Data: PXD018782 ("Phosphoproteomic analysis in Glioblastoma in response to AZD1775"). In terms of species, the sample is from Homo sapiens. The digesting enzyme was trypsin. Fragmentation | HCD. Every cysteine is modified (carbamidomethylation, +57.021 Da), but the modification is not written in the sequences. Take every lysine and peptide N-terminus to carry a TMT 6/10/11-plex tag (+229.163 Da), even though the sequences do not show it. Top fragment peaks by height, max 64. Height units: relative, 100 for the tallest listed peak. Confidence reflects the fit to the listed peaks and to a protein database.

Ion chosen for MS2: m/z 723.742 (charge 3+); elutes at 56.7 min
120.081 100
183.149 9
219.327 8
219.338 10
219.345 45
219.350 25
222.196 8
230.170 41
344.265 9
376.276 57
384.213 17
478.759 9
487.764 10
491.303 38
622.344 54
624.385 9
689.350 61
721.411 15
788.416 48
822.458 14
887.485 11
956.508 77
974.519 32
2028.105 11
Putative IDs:
- CIADVVSLFITVMDK (0.99)
Mods: only the fixed ones
Molecular formula: C92[13C]8H167N19[15N]2O27S2
Matched intensity: 76%
Source protein: Vacuolar protein sorting-associated protein 28 homolog (VPS28, Q9UK41)
Position in protein: 128-142
Order not shown by the fragments: C1-D4, L8-I10
Interpreted peaks: y_1 +K = 376.276; y_2 +D = 491.303; y_3 +M = 622.344; y_4 +V = 721.411; y_5 +T = 822.458; b_4 = 689.350; b_5 +V = 788.416; b_6 +V = 887.485; b_7 +S = 974.519; b_7-H2O = 956.508; F immonium = 120.081; intact tag = 230.170